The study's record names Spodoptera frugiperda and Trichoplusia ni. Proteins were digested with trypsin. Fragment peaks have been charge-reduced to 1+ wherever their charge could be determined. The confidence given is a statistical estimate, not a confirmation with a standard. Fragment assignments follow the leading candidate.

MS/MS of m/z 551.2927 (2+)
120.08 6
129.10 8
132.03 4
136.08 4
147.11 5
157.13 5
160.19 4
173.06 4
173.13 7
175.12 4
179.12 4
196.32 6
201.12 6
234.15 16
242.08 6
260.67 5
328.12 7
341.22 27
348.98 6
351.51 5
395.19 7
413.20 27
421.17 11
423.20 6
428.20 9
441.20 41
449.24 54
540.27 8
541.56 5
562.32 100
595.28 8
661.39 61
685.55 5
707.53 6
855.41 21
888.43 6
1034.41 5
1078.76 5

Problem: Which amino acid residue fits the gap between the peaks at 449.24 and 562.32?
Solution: With a residue mass of 113.08, leucine or isoleucine (L/I) matches the gap of 113.08.

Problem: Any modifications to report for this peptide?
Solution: Affirmative: cyclisation to pyroglutamate on the N-terminus.

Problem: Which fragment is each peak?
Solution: 129.10 is y(1)-H2O, 147.11 is y(1), 173.13 is LS-CO internal, 201.12 is LS internal, 234.15 is y(2), 328.12 is b(3), 413.20 is a(4), 441.20 is b(4), 449.24 is y(4), 540.27 is b(5), 562.32 is y(5), 661.39 is y(6)

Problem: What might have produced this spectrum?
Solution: [-17.0265]-QDTLVLSQSK
Certainty: 99%